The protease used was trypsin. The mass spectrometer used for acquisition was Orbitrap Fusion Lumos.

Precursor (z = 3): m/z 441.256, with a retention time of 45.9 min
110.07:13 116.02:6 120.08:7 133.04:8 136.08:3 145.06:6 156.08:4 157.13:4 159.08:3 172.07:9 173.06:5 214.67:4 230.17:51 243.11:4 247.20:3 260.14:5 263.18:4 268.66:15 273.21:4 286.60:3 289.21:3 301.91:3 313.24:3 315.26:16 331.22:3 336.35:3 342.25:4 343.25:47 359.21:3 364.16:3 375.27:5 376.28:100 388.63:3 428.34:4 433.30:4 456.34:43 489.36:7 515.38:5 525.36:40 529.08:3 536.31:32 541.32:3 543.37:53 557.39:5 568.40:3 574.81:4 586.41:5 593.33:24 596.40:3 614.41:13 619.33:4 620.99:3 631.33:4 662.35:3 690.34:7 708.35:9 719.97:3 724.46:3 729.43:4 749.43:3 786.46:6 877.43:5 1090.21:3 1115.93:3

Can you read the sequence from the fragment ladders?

Precursor m/z 441.256, charge 3+, neutral mass 1320.746 Da.

The y-ion series, read from the C-terminus, with a start of 19.018 (water plus a proton):
y1 376.28: +357.26 = K(+229.16)
y2 536.31: +160.03 = C(+57.02)
y3 593.33: +57.02 = G
y4 708.35: +115.02 = possibly D
Gap between the last y ion and the whole peptide (MH+): 613.40 = a gap, not read here

Starting from a proton (1.007), the b series reads from the N-terminus:
b1 343.25: +342.24 = L/I with the terminal +229.16
b2 456.34: +113.09 = L/I
b3 543.37: +87.03 = S
b4 614.41: +71.04 = A
b5 729.43: +115.02 = possibly D
b6 786.46: +57.03 = G
Gap from the last b ion to MH+ - H2O: 517.28 = possibly C(+57.02) + K(+229.16) (order not shown)

What the steps support is (+229.16)-LLSA<gap 115.02>GC(+57.02)K(+229.16); they leave the rest open. L = Leu or Ile.

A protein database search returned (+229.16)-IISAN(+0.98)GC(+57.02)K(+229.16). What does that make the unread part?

- N(+0.98): calculated 115.027, observed 115.02
Calculated mass 1320.748 Da; observed 1320.746 Da.

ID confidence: confident, 99%
Fragment ions: 376.28 = y1, 536.31 = y2, 268.66 = y2++, 593.33 = y3, 708.35 = y4, 343.25 = b1, 456.34 = b2, 543.37 = b3, 614.41 = b4, 729.43 = b5, 786.46 = b6, 260.14 = y2-NH3++, 690.34 = y4-H2O, 525.36 = b3-H2O, 596.40 = b4-H2O, 315.26 = a1, 428.34 = a2, 515.38 = a3, 586.41 = a4, 145.06 = internal N(+0.98)G-CO, 159.08 = internal SA, 173.06 = internal N(+0.98)G, 133.04 = imm. C(cam), 230.17 = whole tag